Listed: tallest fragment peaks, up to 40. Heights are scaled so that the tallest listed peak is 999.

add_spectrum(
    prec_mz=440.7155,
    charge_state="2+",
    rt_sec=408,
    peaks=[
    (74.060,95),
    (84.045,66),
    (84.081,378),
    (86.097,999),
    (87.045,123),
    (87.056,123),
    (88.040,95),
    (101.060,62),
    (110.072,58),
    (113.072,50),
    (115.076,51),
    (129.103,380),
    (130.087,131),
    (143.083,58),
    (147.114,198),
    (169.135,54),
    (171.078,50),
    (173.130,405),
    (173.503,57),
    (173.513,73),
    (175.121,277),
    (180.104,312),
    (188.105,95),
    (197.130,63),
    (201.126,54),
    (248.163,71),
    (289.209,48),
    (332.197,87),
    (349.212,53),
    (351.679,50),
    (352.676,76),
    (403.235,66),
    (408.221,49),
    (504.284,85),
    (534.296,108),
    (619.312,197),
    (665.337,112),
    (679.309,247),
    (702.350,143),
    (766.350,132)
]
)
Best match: NTMNATTK
Estimated confidence: 99%
Not ruled out: none close
PTMs: none; Bonds covered: 5 of 7; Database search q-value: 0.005; Protein match: Nucleolar complex protein 2 (NOC2, P39744); Protein positions: 415-422; Stretches of unproven order: N1-T2, N4-A5
What each peak is: 74.060 imm T; 84.081 imm K-NH3; 87.056 a1; 129.103 y1-H2O; 130.087 y1-NH3; 147.114 y1; 188.105 a2; 248.163 y2; 349.212 y3; 534.296 y5; 665.337 y6

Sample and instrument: The biological source of the sample is Saccharomyces cerevisiae. Sample details: method: nano C18 LC, Orbitrap Fusion DDA, label-free. Protease: trypsin. Precursor fragmentation: HCD.